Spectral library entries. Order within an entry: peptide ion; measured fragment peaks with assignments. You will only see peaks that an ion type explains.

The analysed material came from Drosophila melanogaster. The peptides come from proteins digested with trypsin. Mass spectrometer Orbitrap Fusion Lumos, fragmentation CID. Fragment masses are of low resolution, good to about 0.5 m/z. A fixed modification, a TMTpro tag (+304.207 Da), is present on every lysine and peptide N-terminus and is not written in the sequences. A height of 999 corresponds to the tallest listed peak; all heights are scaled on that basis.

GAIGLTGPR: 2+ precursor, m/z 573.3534
255.23 (133) y2-NH3,
312.17 (262) y3-NH3,
413.25 (186) y4-NH3,
433.32 (139) b2,
546.36 (265) b3,
564.50 (999) p-H2O²⁺,
600.35 (187) y6,
603.44 (156) b4,
713.46 (100) y7,
716.44 (264) b5,
817.57 (457) b6,
874.49 (233) b7
Confidence: 99%

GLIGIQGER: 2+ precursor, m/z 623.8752
588.43 (410) b3,
615.02 (999) p-H2O²⁺,
645.43 (241) b4,
659.34 (344) y6,
758.49 (321) b5,
772.42 (199) y7,
886.53 (385) b6,
1072.64 (406) b8
Confidence: 99%

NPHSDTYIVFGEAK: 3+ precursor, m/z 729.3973
451.35 (302) y1,
522.38 (257) y2,
560.42 (209) b7²⁺,
616.83 (546) b8²⁺,
651.42 (136) y3,
666.48 (999) b9²⁺ or y9²⁺,
708.45 (530) y4,
709.33 (199) y4+i,
739.98 (218) b10²⁺,
768.56 (405) b11²⁺,
833.04 (751) b12²⁺,
855.52 (303) y5,
868.67 (504) b13²⁺,
954.59 (141) y6
Confidence: 99%

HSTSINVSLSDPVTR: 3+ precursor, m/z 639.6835
472.78 (907) b6²⁺,
522.47 (999) b7²⁺,
556.85 (303) b8-H2O²⁺,
566.01 (285) b8²⁺,
587.35 (144) y5,
622.28 (92) b9²⁺,
656.80 (65) b10-H2O²⁺,
666.18 (304) b10²⁺,
674.36 (410) y6,
675.40 (82) y6+i,
723.60 (312) b11²⁺,
787.45 (197) y7,
788.44 (58) y7+i,
830.49 (56) b5,
874.49 (576) y8,
875.45 (175) y8+i,
973.58 (97) y9,
1087.63 (101) y10
Confidence: 99%